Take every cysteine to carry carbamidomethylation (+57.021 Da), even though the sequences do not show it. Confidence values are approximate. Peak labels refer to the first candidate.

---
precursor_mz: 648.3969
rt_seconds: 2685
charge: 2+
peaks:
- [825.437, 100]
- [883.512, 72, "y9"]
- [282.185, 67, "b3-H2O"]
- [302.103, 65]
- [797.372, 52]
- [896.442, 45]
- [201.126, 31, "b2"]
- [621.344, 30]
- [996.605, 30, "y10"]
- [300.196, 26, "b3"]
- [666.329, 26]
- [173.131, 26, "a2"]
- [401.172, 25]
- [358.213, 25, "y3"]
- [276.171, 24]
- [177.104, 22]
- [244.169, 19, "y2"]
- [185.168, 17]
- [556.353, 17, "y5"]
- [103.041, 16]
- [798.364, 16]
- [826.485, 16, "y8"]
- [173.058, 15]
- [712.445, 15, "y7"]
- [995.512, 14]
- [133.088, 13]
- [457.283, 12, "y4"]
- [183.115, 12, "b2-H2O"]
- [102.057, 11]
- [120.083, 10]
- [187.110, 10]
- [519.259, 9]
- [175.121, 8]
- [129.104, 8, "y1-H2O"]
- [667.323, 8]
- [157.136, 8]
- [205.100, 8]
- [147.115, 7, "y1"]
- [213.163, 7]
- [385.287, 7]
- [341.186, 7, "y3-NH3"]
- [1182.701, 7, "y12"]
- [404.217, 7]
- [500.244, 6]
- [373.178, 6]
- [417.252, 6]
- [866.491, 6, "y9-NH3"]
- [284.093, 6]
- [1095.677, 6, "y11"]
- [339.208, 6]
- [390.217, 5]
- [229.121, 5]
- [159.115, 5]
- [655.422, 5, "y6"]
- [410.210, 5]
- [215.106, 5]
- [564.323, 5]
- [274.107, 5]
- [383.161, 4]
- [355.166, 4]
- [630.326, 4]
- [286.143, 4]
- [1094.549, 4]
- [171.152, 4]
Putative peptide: ISVIGNGVVVNPK
Assignment confidence: very strong, 99%
Lower-ranked matches: nothing close
Modified residues: none; Theoretical neutral mass: 1294.7609 Da; Matched intensity: 38%
Another precursor seems to contribute: DGEVVMFENTR, charge 2, m/z 648.81; its peaks: b2 173.058, y1 175.121, y2 276.171, b3 302.103, y3 390.217, b4 401.172, b5 500.244, y4 519.259, y5 666.329, y6 797.372, y7 896.442, y8 995.512

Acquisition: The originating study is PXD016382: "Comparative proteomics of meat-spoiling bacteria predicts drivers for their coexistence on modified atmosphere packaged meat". Conditions of this sample: material: bacterial cells; medium: meat simulation medium; time: exponential growth phase. Enzymatic digestion was performed using trypsin. Fragmentation by HCD; spectra measured on Q Exactive HF-X.